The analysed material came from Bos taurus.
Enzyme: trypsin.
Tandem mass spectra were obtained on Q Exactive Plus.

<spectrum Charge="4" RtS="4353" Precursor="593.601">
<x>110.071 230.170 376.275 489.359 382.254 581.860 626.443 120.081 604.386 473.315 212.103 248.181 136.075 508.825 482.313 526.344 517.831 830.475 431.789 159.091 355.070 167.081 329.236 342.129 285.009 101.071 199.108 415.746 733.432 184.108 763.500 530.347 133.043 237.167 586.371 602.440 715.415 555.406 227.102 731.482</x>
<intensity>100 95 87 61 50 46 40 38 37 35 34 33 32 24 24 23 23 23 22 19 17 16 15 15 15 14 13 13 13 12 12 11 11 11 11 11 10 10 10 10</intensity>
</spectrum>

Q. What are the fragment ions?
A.
376.275,y1 +K(tmt)
489.359,y2 +L
604.386,y3 +D
733.432,y4 +E
830.475,y5 +P
415.746,y5++
329.236,b1 +(tmt)-V
555.406,b3 +IL
626.443,b4 +A
763.500,b5 +H
382.254,b5++
431.789,b6++ +V
482.313,b7++ +T
517.831,b8++ +A
581.860,b9++ +Q
586.371,y3-H2O
715.415,y4-H2O
508.825,b8-H2O++
184.108,int. PN-CO
199.108,int. PE-CO
212.103,int. PN
227.102,int. PE
342.129,int. PED
101.071,Q immonium
110.071,H immonium
230.170,cleaved tag

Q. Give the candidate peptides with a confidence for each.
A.
* (tmt)-VILAHVTAQPAPNPEDLK(tmt), 99%

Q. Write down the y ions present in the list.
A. y1, y2, y3, y4 and y5.

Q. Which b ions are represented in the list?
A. b1, b3, b4, b5, b6, b7, b8 and b9.

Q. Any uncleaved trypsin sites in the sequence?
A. No, none.

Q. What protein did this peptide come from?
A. Alpha-2-macroglobulin (A2M, Q7SIH1), residues 1249 to 1266.